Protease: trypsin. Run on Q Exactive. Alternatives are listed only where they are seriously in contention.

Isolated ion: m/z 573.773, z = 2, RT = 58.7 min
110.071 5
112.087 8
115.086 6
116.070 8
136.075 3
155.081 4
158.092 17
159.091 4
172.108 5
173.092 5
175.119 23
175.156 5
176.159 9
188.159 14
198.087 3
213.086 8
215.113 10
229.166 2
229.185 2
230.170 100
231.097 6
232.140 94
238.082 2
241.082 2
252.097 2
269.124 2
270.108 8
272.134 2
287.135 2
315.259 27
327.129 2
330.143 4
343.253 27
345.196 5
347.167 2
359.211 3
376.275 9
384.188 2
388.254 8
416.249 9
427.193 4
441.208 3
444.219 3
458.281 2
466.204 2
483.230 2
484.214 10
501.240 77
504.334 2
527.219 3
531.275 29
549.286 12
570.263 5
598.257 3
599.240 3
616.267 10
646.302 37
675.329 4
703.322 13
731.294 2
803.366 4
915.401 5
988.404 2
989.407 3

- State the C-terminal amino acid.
  The residue is arginine (R).

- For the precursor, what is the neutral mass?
  1145.531 Da. Working: subtract the proton mass 1.00728 from the m/z, then multiply by 2.

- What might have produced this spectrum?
  [+229.1629]-WDN[+0.9840]GPDGR (confidence 0.99)

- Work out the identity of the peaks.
  112.087: immonium R-NH3
155.081: int GP
158.092: y1-NH3
159.091: immonium W
175.119: y1
213.086: int PD
215.113: y2-NH3
230.170: tag ion
232.140: y2
270.108: int N[+0.9840]GP
327.129: int GPDG
330.143: y3-NH3
347.167: y3
388.254: a1
416.249: b1
427.193: y4-NH3
444.219: y4
483.230: y5-H2O
484.214: y5-NH3
501.240: y5
531.275: b2
598.257: y6-H2O
599.240: y6-NH3
616.267: y6
646.302: b3
675.329: a4
703.322: b4
731.294: y7
915.401: b6

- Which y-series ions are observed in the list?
  y1, y2, y3, y4, y5, y6 and y7.

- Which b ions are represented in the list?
  b1, b2, b3, b4 and b6.

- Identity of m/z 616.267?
  You are looking at y6 at m/z 616.267, which corresponds to the last 6 residues (NGPDGR), charge 1+.